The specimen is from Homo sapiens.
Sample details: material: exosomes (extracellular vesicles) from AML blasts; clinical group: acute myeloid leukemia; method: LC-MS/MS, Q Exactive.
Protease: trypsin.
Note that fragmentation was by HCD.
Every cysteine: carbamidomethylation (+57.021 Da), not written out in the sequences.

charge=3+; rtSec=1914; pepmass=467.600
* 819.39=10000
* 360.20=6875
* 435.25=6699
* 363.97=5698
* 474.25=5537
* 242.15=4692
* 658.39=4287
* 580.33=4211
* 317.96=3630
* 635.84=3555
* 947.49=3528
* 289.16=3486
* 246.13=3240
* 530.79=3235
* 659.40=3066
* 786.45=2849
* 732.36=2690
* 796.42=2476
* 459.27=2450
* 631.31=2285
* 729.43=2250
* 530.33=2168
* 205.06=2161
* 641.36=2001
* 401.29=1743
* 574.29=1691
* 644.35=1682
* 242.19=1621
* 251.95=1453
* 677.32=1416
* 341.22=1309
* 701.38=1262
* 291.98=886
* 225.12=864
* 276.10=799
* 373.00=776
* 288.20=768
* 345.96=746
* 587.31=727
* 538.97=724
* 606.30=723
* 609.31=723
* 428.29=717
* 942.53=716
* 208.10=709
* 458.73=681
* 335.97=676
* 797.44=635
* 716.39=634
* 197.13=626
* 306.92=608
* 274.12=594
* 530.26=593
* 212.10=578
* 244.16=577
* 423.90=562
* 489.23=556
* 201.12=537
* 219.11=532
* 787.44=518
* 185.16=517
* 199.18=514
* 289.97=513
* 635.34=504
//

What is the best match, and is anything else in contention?
LQVLKSTGDVAGGR
Probability correct: 99%

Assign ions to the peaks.
- 225.12: b2-NH3
- 242.15: b2
- 242.19: int. LK
- 289.16: y3
- 341.22: b3
- 360.20: y4
- 428.29: int. VLKS
- 459.27: y5
- 474.25: y10^2
- 530.79: y11^2
- 574.29: y6
- 580.33: y12^2
- 631.31: y7
- 635.34: y13-H2O^2
- 635.84: y13-NH3^2
- 644.35: y13^2
- 732.36: y8
- 819.39: y9
- 942.53: b9
- 947.49: y10

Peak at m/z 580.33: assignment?
m/z 580.33 is identified as y12^2, representing the last 12 residues (VLKSTGDVAGGR), charge 2+.

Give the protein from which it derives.
Dipeptidyl peptidase 3 (DPP3, Q9NY33), residues 625 to 638.

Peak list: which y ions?
y3, y4, y5, y6, y7, y8, y9, y10, y11, y12 and y13.

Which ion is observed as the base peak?
m/z 819.39 is assigned as y9, that is, the last 9 residues (STGDVAGGR), charge 1+.